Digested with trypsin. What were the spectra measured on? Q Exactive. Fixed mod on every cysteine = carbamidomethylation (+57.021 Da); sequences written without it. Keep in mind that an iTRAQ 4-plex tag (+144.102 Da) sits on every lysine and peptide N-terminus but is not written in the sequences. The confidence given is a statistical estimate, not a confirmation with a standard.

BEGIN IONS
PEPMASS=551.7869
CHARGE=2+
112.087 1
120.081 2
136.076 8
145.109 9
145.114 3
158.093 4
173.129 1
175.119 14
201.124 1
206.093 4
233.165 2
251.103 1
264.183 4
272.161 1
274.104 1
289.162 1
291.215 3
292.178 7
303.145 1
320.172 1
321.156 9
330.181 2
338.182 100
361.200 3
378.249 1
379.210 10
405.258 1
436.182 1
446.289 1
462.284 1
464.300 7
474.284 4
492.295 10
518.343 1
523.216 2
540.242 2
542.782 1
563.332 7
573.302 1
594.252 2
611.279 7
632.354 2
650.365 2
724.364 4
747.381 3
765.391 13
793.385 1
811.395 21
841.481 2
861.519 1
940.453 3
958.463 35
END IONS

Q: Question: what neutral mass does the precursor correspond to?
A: Taking the proton mass 1.00728 off the m/z and then multiplying by 2 gives 1101.559 Da.

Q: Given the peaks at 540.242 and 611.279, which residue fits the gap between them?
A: Observed 71.037, residue mass 71.037, matched to alanine (A).

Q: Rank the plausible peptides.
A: {"FSIASDYR": "confident"}

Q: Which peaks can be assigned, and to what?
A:
- immonium R-NH3, 112.09
- immonium F, 120.08
- immonium Y, 136.08
- whole tag, 145.11
- y1-NH3, 158.09
- SI-CO internal, 173.13
- y1, 175.12
- SI internal, 201.12
- a1, 264.18
- SIA internal, 272.16
- ASD internal, 274.10
- b1, 292.18
- y2-H2O, 320.17
- y2-NH3, 321.16
- y2, 338.18
- b2-H2O, 361.20
- b2, 379.21
- y3-NH3, 436.18
- a3, 464.30
- b3-H2O, 474.28
- b3, 492.30
- y4-NH3, 523.22
- y4, 540.24
- parent-H2O^2, 542.78
- b4, 563.33
- y5-NH3, 594.25
- y5, 611.28
- b5-H2O, 632.35
- b5, 650.37
- y6, 724.36
- b6-H2O, 747.38
- b6, 765.39
- y7-H2O, 793.39
- y7, 811.40

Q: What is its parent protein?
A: Serine (or cysteine) peptidase inhibitor, clade A, member 3K (Serpina3k, A0A0R4J0I1), residues 315 to 322.

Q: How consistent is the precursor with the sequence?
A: Calculated m/z 551.7861 implies an error of +1.4 ppm.

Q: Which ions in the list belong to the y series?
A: y1, y2, y4, y5, y6 and y7.

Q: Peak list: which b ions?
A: b1, b2, b3, b4, b5 and b6.